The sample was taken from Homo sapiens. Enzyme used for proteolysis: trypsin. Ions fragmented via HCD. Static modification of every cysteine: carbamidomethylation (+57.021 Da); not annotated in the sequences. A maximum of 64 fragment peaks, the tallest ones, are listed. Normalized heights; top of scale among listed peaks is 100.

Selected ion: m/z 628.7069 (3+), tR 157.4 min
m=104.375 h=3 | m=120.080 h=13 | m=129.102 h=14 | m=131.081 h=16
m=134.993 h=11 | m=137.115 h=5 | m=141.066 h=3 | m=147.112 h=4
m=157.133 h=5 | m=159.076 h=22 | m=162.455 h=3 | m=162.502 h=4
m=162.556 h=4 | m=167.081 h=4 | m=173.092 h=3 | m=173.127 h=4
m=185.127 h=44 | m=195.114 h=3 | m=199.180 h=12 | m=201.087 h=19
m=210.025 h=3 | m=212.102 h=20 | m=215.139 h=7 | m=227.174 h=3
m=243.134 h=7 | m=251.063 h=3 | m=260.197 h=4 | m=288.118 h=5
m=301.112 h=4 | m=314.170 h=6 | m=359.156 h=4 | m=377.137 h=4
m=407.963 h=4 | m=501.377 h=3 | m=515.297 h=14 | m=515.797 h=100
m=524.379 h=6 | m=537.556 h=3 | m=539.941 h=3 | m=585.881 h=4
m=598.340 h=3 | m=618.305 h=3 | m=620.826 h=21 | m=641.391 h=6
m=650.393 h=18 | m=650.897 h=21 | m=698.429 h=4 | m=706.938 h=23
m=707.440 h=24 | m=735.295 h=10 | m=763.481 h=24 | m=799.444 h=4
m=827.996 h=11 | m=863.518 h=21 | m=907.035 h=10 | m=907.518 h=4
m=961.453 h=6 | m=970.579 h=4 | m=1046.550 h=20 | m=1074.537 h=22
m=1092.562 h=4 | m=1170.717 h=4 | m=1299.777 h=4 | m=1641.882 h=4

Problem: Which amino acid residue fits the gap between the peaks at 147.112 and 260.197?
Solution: The step is 113.085; leucine or isoleucine (L/I) has residue mass 113.084 and matches it.

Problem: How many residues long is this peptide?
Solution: Its length is 17 residues.

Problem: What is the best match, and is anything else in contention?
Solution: {"ASAELIEEEVAKLLKLK": "99%"}

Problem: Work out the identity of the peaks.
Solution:
- 129.102: y1-H2O
- 131.081: a2
- 141.066: b2-H2O
- 147.112: y1
- 159.076: b2
- 212.102: b3-H2O
- 260.197: y2
- 288.118: int SAE
- 314.170: int AEL
- 359.156: b4
- 501.377: y4
- 585.881: y10^2+
- 641.391: y11-H2O^2+
- 650.393: y11^2+
- 650.897: y11^2+ iso1
- 698.429: y12-NH3^2+
- 706.938: y12^2+
- 707.440: y12^2+ iso1
- 763.481: y13^2+
- 827.996: y14^2+
- 863.518: y15^2+
- 907.035: y16^2+
- 1299.777: y11

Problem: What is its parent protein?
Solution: Histidine--tRNA ligase, cytoplasmic (HARS1, P12081), residues 26 to 42.

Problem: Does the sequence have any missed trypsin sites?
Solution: missed=2; after K12 and K15.

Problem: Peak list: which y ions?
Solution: y1, y2, y4, y10, y11, y12, y13, y14, y15 and y16.

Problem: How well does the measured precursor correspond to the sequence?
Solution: Expected m/z 628.7066; deviation +0.5 ppm.